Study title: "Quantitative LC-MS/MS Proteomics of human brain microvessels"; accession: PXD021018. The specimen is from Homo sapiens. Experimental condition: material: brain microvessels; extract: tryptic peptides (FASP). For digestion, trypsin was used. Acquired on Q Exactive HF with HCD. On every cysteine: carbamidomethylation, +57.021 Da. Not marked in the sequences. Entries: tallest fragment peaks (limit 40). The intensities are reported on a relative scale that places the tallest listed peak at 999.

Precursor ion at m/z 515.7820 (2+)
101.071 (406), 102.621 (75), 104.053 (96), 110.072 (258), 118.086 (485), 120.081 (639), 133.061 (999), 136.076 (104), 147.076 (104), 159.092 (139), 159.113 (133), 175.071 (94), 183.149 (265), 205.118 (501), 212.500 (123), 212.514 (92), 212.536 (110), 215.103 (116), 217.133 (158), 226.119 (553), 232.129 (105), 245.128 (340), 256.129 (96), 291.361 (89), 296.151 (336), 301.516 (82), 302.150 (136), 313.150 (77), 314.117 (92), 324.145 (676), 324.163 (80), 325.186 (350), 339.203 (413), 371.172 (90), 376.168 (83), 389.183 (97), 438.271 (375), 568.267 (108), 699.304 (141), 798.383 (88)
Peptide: VPQIPFGSSV (leaning, 75%); alternatively another sequence or form (doubtful, 25%)
Assignments: 101.071 is imm Q | 118.086 is y1 | 120.081 is imm F | 205.118 is y2 | 302.150 is PFG internal | 325.186 is b3 | 339.203 is PQI internal | 389.183 is PFGS internal | 438.271 is b4